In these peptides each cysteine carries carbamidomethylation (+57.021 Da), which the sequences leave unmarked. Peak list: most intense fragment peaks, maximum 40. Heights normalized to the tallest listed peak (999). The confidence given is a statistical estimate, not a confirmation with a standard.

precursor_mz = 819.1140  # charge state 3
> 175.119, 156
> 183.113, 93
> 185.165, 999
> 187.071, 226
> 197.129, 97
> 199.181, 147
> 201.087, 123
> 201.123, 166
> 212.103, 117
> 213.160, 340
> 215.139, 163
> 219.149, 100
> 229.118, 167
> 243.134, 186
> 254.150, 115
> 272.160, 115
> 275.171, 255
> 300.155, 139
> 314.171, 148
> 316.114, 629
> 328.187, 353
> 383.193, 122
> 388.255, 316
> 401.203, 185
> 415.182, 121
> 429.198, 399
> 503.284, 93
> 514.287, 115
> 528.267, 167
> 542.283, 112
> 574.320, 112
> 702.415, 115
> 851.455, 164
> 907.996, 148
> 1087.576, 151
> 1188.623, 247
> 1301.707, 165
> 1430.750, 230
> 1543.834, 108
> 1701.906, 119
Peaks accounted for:
275.171,y3 +GAK
388.255,y4 +I
503.284,y5 +D
574.320,y6 +A
702.415,y7 +K
1087.576,y10 +EQQ
1188.623,y11 +T
1301.707,y12 +L
1430.750,y13 +E
1543.834,y14 +I
1701.906,y16 +SA
851.455,y16²⁺
907.996,y17²⁺ +I
213.160,b2 +VI
328.187,b3 +D
528.267,b5 +AE
201.123,y2-NH3
185.165,a2
187.071,internal DA
197.129,internal LT-H2O
201.087,internal AE
215.139,internal LT
229.118,internal ID
243.134,internal EI
254.150,internal ISA-H2O
272.160,internal ISA
300.155,internal IDA
314.171,internal AEI
316.114,internal DAE
401.203,internal SAIE
429.198,internal IDAE
Possible peptides:
#1 VIDAEIISAIELTEQQKADIGAK [99%]
Elemental formula: C107H183N27O38
Monoisotopic mass: 2454.3217 Da
Precursor mass error: -0.6 ppm
Intensity explained: 87%
Organism: Aliivibrio salmonicida

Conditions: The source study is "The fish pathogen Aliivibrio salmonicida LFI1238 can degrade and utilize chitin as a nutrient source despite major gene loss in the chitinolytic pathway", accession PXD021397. Sample: Aliivibrio salmonicida LFI1238. Experimental condition: strain: LFI1238; medium: minimal medium with 1% beta-chitin as sole carbon source; time: mid-exponential phase. The protease used was trypsin. MS/MS on Q Exactive, fragmentation by HCD.